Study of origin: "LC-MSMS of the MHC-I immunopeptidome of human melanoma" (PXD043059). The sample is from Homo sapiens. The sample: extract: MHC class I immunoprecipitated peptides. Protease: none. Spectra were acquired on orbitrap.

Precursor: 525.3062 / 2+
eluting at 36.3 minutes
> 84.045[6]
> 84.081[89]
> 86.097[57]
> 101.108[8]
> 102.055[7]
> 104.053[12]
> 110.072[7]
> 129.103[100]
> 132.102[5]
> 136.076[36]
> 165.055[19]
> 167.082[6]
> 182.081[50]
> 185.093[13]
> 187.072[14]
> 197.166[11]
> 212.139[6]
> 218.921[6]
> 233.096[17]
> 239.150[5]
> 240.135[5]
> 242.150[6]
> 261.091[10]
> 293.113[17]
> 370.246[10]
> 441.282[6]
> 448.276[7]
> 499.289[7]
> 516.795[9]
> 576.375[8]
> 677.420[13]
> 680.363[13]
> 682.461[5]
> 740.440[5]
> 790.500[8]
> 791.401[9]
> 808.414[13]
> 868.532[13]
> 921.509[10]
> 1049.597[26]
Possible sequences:
- KIQKALGEY (near certain, 99%)
Molecular formula: C48H80N12O14; Monoisotopic mass: 1048.5917 Da; Precursor error: +5.9 ppm; Share of listed intensity explained: 58%; Bonds covered: 5 of 8
Identified fragments: 182.081 -> y1 +Y; 680.363 -> y6; 808.414 -> y7 +Q; 921.509 -> y8 +I; 370.246 -> b3 +KIQ; 682.461 -> b6 +KAL; 868.532 -> b8 +GE; 293.113 -> y2-H2O; 791.401 -> y7-NH3; 101.108 -> a1; 516.795 -> precursor-NH3²⁺; 1049.597 -> precursor; 242.150 -> int. ALG; 441.282 -> int. IQKA; 84.045 -> imm E-H2O; 84.081 -> imm K-NH3; 86.097 -> imm L/I; 102.055 -> imm E; 136.076 -> imm Y